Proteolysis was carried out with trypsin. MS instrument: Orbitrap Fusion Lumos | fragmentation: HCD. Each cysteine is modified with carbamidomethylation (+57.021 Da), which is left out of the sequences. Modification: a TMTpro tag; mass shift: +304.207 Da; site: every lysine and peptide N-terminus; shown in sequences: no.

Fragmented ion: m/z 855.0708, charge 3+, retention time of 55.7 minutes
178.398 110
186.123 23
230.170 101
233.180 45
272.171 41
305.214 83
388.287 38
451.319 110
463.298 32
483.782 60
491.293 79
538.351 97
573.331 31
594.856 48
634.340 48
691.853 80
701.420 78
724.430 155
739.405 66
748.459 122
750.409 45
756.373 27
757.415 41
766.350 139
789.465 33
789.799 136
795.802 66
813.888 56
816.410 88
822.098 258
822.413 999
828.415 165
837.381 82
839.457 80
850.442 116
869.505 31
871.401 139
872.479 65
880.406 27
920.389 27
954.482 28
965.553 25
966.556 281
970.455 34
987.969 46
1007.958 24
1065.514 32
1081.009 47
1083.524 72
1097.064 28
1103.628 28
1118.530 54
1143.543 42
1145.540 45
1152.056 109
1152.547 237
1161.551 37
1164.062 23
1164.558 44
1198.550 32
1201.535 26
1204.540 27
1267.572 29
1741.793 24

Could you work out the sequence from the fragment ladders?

The precursor, m/z 855.0708 with charge state 3+, has neutral mass 2562.191 Da.

y series, read from the C-terminus, starting from water plus a proton (19.018):
y1 451.319: +432.301 = K(+304.21)
y2 538.351: +87.032 = S
y3 724.430: +186.079 = W
y4 839.457: +115.027 = D
y5 954.482: +115.025 = D
y6 1083.524: +129.042 = E
y7 1198.550: +115.026 = D
Final y -> MH+: 1364.65 = an unassigned stretch

Here is the b series, read from the N-terminus and starting from a proton (1.007):
b1 491.293: +490.286 = W with the terminal +304.21
b3 766.350: +275.057 = a gap (could be C(+57.02) + D, in either order)

Across the two ladders, b 766.350 to the complement of y 1198.550: 599.31 = an unassigned stretch

Reading, N- to C-terminus: W(275.057 Da)(599.31 Da)DEDDWSK (unresolved stretches are given as masses).

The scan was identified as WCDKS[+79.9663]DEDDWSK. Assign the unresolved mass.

Gap 275.057 -> C[+57.0215]D (275.058)
Gap 599.31 -> K[+304.2071]S[+79.9663] (599.300)
Whole peptide: calculated 2562.192 Da, measured 2562.191.

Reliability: near certain, 99%
Fragment matches: 305.21: whole tag, 451.32: y1, 463.30: a1, 491.29: b1, 538.35: y2, 634.34: b5-H3PO4++, 691.85: b6-H3PO4++, 724.43: y3, 756.37: b7-H3PO4++, 766.35: b3, 813.89: b8-H3PO4++, 822.41: parent-H3PO4+++, 839.46: y4, 850.44: y9-H3PO4++, 871.40: b9-H3PO4++, 920.39: b9++, 954.48: y5, 987.97: y11-H3PO4++, 1007.96: b11-H3PO4++, 1065.51: y6-H2O, 1083.52: y6, 1198.55: y7, 1267.57: y8-H3PO4, 1741.79: b9-H3PO4